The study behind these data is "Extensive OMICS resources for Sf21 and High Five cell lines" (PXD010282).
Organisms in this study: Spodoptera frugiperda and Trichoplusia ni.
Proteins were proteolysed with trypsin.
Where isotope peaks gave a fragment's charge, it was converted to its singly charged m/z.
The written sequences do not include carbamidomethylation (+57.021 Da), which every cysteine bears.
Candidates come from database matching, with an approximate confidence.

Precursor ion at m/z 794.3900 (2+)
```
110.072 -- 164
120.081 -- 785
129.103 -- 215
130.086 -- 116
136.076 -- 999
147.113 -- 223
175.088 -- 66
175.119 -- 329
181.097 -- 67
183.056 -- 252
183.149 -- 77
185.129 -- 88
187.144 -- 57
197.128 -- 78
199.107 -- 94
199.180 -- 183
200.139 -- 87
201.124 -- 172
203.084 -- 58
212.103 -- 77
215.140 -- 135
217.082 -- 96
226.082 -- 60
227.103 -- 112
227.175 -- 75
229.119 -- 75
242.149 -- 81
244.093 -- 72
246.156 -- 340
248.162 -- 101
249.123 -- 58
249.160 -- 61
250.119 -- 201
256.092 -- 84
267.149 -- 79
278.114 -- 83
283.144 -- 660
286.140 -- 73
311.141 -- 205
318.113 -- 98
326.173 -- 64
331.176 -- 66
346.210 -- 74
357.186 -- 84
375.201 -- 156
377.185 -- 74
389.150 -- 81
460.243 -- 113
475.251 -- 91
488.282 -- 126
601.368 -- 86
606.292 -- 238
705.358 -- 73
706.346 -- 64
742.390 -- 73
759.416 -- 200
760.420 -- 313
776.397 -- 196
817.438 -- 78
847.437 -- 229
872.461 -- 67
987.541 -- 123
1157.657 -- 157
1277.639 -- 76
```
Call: YFTDTLAAVMEQAK - high
Mods: none; Precursor error: +0.3 ppm; Bond coverage: 8 of 13; Precursor neutral mass: 1586.765 Da
Explained peaks: 120.081 (immonium F), 129.103 (y1-H2O), 130.086 (y1-NH3), 136.076 (immonium Y), 147.113 (y1), 185.129 (int(LA)), 187.144 (int(TL-CO)), 197.128 (int(TL-H2O)), 200.139 (y2-H2O), 201.124 (y2-NH3), 215.140 (int(TL)), 217.082 (int(TD)), 242.149 (int(AAV)), 249.123 (int(FT)), 283.144 (a2), 311.141 (b2), 346.210 (y3), 389.150 (int(MEQ)), 475.251 (y4), 606.292 (y5), 705.358 (y6), 776.397 (y7), 847.437 (y8), 1277.639 (y12)